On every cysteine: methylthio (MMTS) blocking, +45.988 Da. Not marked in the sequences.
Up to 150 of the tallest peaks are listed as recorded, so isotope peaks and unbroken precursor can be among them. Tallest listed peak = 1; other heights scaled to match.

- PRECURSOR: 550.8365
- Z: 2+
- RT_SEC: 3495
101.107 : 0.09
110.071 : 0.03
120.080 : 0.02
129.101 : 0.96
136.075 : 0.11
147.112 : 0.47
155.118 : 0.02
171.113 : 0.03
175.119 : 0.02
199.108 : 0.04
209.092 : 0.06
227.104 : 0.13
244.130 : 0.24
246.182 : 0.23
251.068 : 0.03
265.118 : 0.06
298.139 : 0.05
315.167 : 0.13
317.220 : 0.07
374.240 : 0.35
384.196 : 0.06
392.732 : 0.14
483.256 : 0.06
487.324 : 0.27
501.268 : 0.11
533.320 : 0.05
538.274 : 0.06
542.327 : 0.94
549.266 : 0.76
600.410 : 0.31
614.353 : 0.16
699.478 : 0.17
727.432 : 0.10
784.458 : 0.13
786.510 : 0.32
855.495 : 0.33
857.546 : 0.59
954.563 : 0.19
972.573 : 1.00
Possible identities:
* KDASVIIGAVK, 99%
Elemental formula: C49H89N13O15
Theoretical neutral mass: 1099.6601 Da
Precursor mass error: -1.5 ppm
Intensity explained: 85%
Observed mass: 1099.658 Da
Peaks accounted for: 972.573 y10, 129.101 y1-H2O, 542.327 precursor-NH3^2, 857.546 y9, 147.112 y1, 374.240 y4, 855.495 b9, 786.510 y8, 600.410 y6, 487.324 y5, 244.130 b2, 246.182 y2, 954.563 b10, 699.478 y7, 614.353 b6, 392.732 b8^2, 227.104 b2-NH3, 784.458 b8, 315.167 b3, 501.268 b5, 727.432 b7, 101.107 a1, 317.220 y3, 483.256 b5-H2O, 298.139 b3-NH3, 171.113 IG internal

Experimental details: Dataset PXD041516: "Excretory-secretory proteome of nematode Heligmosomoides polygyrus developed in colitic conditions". Sampled organism(s): Heligmosomoides polygyrus bakeri. Conditions of this sample: material: excretory-secretory products; time: L4 stage (6 days post infection). The peptides come from proteins digested with trypsin. The measurements were made on LTQ Orbitrap Elite.